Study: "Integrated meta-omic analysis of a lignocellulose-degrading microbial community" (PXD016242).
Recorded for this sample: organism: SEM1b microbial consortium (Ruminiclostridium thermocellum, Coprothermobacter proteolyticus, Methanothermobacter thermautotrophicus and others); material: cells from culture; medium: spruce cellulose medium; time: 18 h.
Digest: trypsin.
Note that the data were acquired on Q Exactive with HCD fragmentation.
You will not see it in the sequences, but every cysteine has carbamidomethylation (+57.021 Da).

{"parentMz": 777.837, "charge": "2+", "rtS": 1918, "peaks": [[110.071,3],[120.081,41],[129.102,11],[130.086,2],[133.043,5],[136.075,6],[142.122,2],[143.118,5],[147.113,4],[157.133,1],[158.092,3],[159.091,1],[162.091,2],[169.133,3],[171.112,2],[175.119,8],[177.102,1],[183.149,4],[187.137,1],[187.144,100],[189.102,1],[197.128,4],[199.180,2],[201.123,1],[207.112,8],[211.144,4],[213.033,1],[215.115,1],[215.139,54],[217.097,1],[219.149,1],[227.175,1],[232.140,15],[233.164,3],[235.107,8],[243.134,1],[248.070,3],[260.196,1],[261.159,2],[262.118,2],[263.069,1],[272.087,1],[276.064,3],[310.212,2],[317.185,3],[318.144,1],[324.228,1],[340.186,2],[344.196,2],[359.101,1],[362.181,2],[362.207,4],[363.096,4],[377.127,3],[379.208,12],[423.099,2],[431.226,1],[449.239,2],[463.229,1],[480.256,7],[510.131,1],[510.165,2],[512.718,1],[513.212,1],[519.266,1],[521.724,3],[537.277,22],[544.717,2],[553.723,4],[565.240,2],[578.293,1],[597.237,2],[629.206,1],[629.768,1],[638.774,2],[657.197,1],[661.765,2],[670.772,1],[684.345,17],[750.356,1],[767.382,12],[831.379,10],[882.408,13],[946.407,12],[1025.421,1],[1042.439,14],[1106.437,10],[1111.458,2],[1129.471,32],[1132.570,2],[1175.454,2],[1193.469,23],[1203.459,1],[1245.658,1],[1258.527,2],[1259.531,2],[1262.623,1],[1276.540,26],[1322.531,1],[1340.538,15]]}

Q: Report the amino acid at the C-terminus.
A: Residue: arginine (R).

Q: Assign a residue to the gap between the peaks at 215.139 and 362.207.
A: For a gap of 147.068, the match is phenylalanine (F), with residue mass 147.068.

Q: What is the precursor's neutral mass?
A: In daltons, 1553.659, from (m/z − 1.00728) × 2.

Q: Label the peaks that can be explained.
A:
175.119 y1 +R
232.140 y2 +G
379.208 y3 +F
480.256 y4 +T
537.277 y5 +G
684.345 y6 +F
831.379 y7 +M(+15.99)
946.407 y8 +D
1106.437 y9 +C
553.723 y9(2+)
1193.469 y10 +S
597.237 y10(2+)
1340.538 y11 +F
670.772 y11(2+)
215.139 b2 +TL
362.207 b3 +F
449.239 b4 +S
158.092 y1-NH3
215.115 y2-NH3
362.181 y3-NH3
463.229 y4-NH3
519.266 y5-H2O
767.382 y7-CH4SO
882.408 y8-CH4SO
1042.439 y9-CH4SO
521.724 y9-CH4SO(2+)
544.717 y9-H2O(2+)
1129.471 y10-CH4SO
1175.454 y10-H2O
565.240 y10-CH4SO(2+)
1276.540 y11-CH4SO
1322.531 y11-H2O
638.774 y11-CH4SO(2+)
661.765 y11-H2O(2+)
197.128 b2-H2O
344.196 b3-H2O
431.226 b4-H2O
1259.531 b11-CH4SO
187.144 a2
207.112 internal-FS-CO
217.097 internal-FS-H2O
233.164 internal-LF-CO
235.107 internal-FS
248.070 internal-SC
261.159 internal-LF
263.069 internal-DM(+15.99)
276.064 internal-CD
363.096 internal-SCD
423.099 internal-CDM(+15.99)
510.131 internal-SCDM(+15.99)
510.165 internal-FSCD
120.081 F immonium
133.043 C(cam) immonium

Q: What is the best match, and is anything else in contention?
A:
1. TLFSCDM(+15.99)FGTFGR - firm, 99%

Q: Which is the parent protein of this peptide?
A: Beta-lactamase domain protein (Cthe_1485, A3DFI5, Acetivibrio thermocellus), residues 171 to 183.

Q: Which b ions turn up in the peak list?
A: b2, b3 and b4.